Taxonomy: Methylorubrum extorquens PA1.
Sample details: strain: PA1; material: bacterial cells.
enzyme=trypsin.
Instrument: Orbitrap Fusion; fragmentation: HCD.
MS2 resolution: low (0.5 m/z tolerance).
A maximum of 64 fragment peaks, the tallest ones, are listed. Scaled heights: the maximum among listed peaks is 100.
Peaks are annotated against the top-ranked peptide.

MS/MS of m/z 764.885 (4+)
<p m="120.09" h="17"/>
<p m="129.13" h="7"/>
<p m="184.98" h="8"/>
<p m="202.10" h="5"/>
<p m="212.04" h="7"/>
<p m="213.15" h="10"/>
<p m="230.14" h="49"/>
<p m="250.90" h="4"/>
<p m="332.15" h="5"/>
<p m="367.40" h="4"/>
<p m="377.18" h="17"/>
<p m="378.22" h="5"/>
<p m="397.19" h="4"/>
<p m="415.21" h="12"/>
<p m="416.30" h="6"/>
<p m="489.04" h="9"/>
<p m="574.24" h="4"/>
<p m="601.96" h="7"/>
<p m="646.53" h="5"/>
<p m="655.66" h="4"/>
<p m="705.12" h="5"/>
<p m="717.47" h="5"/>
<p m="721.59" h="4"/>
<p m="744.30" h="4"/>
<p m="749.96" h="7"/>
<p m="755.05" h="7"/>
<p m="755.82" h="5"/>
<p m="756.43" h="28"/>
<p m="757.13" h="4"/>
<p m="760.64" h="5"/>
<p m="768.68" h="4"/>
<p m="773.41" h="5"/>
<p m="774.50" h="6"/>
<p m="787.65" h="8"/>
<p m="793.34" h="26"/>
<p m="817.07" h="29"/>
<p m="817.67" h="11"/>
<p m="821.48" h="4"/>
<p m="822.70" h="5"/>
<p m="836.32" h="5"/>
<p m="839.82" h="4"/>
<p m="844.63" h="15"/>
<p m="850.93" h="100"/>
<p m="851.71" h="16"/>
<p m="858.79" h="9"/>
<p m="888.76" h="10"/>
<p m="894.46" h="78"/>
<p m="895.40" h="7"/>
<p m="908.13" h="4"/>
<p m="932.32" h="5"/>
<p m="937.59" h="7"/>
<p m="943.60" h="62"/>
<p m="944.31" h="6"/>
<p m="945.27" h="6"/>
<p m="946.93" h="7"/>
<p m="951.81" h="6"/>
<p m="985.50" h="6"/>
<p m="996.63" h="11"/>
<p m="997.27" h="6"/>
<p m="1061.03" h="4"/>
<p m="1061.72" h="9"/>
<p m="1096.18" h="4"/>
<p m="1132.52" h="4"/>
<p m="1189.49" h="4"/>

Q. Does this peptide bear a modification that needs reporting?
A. No, there is none to report.

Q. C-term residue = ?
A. It is alanine (A).

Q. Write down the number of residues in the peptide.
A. A total of 28 residues.

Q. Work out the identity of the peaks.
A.
* 120.09 = immonium F
* 202.10 = a2
* 212.04 = b2-18
* 213.15 = b2-17
* 230.14 = b2
* 377.18 = b3
* 378.22 = b3 iso1
* 489.04 = y9^2+
* 601.96 = y11^2+
* 756.43 = b14^2+
* 773.41 = y14^2+
* 793.34 = y22^3+
* 817.07 = y23^3+
* 844.63 = y24-18^3+
* 850.93 = y24^3+
* 858.79 = y16^2+
* 894.46 = y25^3+
* 932.32 = y17^2+
* 943.60 = y26^3+
* 996.63 = y18^2+
* 1096.18 = y20^2+

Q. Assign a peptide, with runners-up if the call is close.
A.
1. DNFMTADAAKEFGLIDDILHKRPEPAAA, probability 99%

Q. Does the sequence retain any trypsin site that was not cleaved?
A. The missed-cleavage count is 2, with no cut after K10 and K21.

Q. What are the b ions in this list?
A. b2, b3 and b14.

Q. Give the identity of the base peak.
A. The peak at m/z 850.93 is the ion y24^3+, which here means the last 24 residues (TADAAKEFGLIDDILHKRPEPAAA), charge 3+.

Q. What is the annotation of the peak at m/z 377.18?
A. Assignment for m/z 377.18: b3, i.e. the first 3 residues (DNF), charge 1+.